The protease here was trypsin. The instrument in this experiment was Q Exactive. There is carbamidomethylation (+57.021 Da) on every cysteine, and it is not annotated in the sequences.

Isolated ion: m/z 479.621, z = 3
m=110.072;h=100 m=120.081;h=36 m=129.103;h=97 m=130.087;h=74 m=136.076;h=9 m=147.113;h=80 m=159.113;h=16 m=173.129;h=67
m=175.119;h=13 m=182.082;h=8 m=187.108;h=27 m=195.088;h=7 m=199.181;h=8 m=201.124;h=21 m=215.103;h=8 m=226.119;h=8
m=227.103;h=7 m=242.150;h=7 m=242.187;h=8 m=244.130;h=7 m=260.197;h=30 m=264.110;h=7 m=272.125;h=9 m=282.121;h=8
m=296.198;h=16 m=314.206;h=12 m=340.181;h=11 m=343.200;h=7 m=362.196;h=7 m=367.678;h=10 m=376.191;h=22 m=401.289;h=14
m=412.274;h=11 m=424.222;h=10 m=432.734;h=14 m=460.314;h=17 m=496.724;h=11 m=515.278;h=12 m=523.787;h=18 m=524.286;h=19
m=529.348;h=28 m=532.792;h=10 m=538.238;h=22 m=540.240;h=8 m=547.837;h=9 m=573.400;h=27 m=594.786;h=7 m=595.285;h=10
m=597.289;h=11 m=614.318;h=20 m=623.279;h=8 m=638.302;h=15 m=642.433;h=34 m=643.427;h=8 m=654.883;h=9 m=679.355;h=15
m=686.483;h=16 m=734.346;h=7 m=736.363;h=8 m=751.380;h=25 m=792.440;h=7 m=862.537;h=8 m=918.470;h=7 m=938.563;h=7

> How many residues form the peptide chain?
Number of residues: 13.

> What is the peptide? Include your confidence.
KDVGVDHIISLIK (99%)

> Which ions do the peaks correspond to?
110.072 (imm(H)) | 129.103 (y1-H2O) | 130.087 (y1-NH3) | 147.113 (y1) | 173.129 (internal-IS-CO) | 187.108 (internal-DV-CO) | 201.124 (internal-IS) | 215.103 (internal-DV) | 226.119 (b2-H2O) | 227.103 (b2-NH3) | 242.187 (y2-H2O) | 244.130 (b2) | 260.197 (y2) | 272.125 (internal-DVG) | 296.198 (internal-IIS-H2O) | 314.206 (internal-IIS) | 343.200 (b3) | 367.678 (b7-NH3^2) | 376.191 (b7^2) | 412.274 (y7^2) | 424.222 (b8-NH3^2) | 432.734 (b8^2) | 460.314 (y4) | 523.787 (b10-H2O^2) | 524.286 (b10-H2O^2 13C) | 532.792 (b10^2) | 547.837 (y10^2) | 573.400 (y5) | 597.289 (b6-NH3) | 614.318 (b6) | 654.883 (y12^2) | 686.483 (y6) | 734.346 (b7-NH3) | 751.380 (b7) | 938.563 (y8)

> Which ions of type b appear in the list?
b2, b3, b6, b7, b8 and b10.

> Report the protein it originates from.
CobW/HypB/UreG nucleotide-binding domain-containing protein (FUG_LOCUS72893, A0A2H3GDX8, Gibberella zeae), residues 217 to 229.

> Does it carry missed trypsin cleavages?
The count is 1, after K1.